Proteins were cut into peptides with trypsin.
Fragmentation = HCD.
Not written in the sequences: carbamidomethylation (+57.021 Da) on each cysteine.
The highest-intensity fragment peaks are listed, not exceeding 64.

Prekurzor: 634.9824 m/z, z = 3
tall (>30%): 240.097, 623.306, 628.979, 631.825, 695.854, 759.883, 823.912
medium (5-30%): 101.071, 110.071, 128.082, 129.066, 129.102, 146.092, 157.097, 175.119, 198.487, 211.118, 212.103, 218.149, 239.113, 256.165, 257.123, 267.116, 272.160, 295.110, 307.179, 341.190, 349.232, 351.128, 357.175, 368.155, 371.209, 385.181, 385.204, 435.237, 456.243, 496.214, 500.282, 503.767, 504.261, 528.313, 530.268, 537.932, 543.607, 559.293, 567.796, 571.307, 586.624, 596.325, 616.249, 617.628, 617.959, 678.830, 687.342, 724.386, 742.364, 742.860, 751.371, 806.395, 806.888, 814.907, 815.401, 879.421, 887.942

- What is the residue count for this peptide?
  15 residues.

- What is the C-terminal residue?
  Residue: arginine (R).

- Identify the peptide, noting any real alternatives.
  QQQQQQQHQQPNRAR, probability 0.99

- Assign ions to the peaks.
  y1	175.119
y5++	307.179
y6++	371.209
y7++	435.237
y8++	503.767
y9++	567.796
y10++	631.825
y11++	695.854
y12++	759.883
y13++	823.912
y14++	887.942
b2	257.123
b3	385.181
y5-NH3	596.325
y6-NH3	724.386
y10-NH3++	623.306
y11-NH3++	687.342
y12-NH3++	751.371
y13-NH3++	815.401
b2-H2O	239.113
b2-NH3	240.097
b3-NH3	368.155
b4-NH3	496.214
a1	101.071
parent-H2O+++	628.979
int. PN	212.103
imm. H	110.071

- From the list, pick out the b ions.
  b2 and b3.

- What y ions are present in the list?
  y1, y5, y6, y7, y8, y9, y10, y11, y12, y13 and y14.

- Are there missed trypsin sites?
  Yes, 1; the enzyme did not cut after R13.